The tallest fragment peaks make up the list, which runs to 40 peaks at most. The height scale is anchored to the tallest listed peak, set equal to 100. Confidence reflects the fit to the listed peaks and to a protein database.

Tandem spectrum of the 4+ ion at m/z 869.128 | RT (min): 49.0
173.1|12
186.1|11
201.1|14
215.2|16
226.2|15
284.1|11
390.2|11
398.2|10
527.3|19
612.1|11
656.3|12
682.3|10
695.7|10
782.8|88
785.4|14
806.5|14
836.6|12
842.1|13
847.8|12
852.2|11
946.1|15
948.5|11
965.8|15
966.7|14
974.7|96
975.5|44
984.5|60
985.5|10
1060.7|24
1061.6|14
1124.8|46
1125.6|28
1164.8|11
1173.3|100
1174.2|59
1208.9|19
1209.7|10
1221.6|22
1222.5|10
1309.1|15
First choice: ELGQDGEEAEAPGAGDGPPRGFDWSYEEHGSAR, strong, 90%
Backbone bonds with an ion: 12 of 32
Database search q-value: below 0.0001
Observed mass: 3472.483 Da
Assigned peaks:
y4 390.2
y5 527.3
y6 656.3
y7 785.4
y8 948.5
y10 1221.6
y16++ 946.1
y17++ 974.7
y21++ 1124.8
y22++ 1173.3
y22+++ 782.8
y23++ 1208.9
y25++ 1309.1
a2 215.2
y19++ or b22-H2O++ 1060.7
y10 M+1 1222.5

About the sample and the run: Derived from Mus musculus. Proteins were digested with trypsin. Fragments were measured at unit resolution, so match them within 0.5 m/z.